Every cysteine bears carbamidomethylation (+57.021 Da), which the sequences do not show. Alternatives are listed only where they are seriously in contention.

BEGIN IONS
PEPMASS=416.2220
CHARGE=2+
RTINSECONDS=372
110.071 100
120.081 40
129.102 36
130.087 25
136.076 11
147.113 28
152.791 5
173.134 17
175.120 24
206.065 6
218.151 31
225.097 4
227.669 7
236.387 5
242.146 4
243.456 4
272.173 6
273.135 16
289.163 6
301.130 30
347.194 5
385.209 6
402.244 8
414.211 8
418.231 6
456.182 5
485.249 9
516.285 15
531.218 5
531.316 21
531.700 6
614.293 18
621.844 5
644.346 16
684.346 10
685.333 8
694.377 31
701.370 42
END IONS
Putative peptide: HYLAEAK [99%]
Elemental formula: C38H58N10O11
Calculated mass: 830.4287 Da
Precursor mass error: +1.0 ppm
Explained intensity: 62%
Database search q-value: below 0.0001
Protein match: Choline/ethanolamine kinase (CHKB, Q9Y259)
Protein positions: 315-321
Neutral mass: 830.429 Da
Peak identities: 110.071 = Imm-H | 129.102 = y1-H2O | 694.377 = y6 | 218.151 = y2 | 301.130 = b2 | 147.113 = y1 | 130.087 = y1-NH3 | 531.316 = y5 | 614.293 = b5 | 273.135 = a2 | 136.076 = Imm-Y | 485.249 = b4 | 414.211 = b3 | 685.333 = b6 | 418.231 = y4 | 385.209 = internal LAEA | 347.194 = y3

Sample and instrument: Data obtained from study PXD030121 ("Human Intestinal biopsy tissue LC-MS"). The analysed material came from Homo sapiens. Sample conditions: material: colon biopsy tissue; clinical group: severe ulcerative colitis; treatment: none (no infliximab history). The protease here was trypsin. Data were collected with HCD fragmentation on Orbitrap Exploris 480.